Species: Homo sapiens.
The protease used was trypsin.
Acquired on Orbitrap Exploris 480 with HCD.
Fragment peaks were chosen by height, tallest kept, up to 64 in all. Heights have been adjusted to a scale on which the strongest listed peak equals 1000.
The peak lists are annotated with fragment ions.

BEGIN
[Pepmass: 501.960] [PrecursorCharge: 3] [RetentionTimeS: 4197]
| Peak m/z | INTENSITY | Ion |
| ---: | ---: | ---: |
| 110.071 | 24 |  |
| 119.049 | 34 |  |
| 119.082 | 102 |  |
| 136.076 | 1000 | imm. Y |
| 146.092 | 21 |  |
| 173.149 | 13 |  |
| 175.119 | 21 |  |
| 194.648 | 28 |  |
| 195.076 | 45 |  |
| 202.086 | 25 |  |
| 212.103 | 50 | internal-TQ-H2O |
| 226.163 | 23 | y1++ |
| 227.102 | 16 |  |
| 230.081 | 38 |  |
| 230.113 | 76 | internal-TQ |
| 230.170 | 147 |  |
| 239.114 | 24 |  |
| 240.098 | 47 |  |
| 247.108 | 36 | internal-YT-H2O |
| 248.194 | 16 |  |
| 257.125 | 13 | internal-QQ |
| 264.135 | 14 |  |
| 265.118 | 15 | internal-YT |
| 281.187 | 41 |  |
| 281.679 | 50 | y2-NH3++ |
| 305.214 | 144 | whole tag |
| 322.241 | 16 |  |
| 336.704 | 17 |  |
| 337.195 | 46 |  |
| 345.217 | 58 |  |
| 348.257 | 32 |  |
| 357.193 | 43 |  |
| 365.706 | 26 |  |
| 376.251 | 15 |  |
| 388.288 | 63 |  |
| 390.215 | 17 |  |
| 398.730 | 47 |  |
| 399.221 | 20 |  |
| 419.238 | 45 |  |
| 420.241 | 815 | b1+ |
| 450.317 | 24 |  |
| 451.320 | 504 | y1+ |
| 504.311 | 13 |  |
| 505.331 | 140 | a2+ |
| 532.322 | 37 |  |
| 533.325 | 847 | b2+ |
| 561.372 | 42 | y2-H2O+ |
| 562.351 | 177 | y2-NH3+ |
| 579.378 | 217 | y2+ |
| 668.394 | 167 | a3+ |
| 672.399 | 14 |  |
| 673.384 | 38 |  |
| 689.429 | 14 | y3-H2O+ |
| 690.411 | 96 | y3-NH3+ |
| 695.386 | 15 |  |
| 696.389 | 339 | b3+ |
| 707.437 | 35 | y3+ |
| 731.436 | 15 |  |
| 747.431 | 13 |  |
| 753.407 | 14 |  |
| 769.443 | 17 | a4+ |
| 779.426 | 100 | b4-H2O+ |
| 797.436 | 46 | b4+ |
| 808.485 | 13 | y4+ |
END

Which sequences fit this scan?
(+304.21)-DLYTQQK(+304.21)
P(correct): 0.99

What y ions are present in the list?
y1, y2, y3 and y4.

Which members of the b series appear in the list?
b1, b2, b3 and b4.

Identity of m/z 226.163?
The peak at m/z 226.163 belongs to y1++, i.e. the last residue (K), charge 2+.

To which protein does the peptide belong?
Protein LZIC (LZIC, Q8WZA0), residues 125 to 131.